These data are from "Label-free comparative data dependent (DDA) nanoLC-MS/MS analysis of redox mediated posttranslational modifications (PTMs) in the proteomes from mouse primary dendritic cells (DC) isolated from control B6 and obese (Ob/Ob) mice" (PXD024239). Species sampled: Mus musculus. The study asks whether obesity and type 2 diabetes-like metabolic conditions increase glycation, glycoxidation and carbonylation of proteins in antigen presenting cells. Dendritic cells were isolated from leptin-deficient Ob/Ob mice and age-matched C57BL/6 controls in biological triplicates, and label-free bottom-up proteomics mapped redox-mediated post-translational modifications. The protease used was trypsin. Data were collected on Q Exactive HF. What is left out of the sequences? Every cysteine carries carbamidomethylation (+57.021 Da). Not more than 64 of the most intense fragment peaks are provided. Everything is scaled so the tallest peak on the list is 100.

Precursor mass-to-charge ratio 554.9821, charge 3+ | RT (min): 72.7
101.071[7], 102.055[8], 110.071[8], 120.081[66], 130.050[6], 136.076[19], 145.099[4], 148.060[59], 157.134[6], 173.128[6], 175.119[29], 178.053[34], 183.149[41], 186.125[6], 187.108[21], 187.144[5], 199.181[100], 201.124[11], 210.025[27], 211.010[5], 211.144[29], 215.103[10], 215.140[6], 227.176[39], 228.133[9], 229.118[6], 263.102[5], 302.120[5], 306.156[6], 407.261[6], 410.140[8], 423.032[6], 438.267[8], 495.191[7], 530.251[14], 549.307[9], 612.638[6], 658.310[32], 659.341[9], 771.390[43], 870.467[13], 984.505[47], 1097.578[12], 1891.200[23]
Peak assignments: y1 = 175.119 | y2 = 306.156 | y4 = 530.251 | y5 = 658.310 | y6 = 771.390 | y7 = 870.467 | y8 = 984.505 | y9 = 1097.578 | y9++ = 549.307 | b2 = 227.176 | a2 = 199.181 | internal-PL-CO = 183.149 | internal-PL = 211.144 | internal-LN = 228.133 | Imm-Q = 101.071 | Imm-E = 102.055 | Imm-H = 110.071
Putative IDs:
1. LLEPLLNVIQHSMR - near certain
Mods: none | Mass error: -2.5 ppm | Cleavages seen: 9 of 13 | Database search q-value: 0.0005 | Protein: Myb-binding protein 1A (Mybbp1a, Q7TPV4) | Organism: Mus musculus | Order taken from the database: E3-L5, H11-S12